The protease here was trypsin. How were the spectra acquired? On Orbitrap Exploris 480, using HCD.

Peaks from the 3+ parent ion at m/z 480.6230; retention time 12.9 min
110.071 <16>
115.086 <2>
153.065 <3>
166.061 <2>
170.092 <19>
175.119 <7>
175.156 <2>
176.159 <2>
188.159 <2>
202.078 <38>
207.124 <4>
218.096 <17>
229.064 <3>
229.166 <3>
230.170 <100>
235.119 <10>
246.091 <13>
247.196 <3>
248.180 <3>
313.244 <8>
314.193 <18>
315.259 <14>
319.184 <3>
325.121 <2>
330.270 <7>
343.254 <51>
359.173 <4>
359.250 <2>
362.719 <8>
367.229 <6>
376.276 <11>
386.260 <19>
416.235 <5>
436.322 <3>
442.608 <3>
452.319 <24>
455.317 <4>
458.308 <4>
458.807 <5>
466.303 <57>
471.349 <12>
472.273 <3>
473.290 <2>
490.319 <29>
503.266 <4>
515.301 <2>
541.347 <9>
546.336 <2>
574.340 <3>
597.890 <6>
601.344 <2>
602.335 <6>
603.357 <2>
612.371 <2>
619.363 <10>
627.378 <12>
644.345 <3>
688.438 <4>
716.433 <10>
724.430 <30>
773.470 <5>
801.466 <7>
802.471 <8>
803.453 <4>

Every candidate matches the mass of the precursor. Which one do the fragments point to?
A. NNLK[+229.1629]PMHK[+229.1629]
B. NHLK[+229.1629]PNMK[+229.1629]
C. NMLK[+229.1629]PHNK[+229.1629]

Option C, NMLK[+229.1629]PHNK[+229.1629]. For the b and y ions, the match counts are 1 for A, 1 for B and 11 for C.

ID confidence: 99%
Peak annotations:
ion	m/z
Imm-H	110.071
a2	218.096
b2-NH3	229.064
intact tag	230.170
b2	246.091
y3++	314.193
b3	359.173
y1-NH3	359.250
y4++	362.719
y1	376.276
y7+++	442.608
y2-NH3	473.290
y2	490.319
y5++	541.347
y6++	597.890
y3	627.378
a4	688.438
b4	716.433
y4	724.430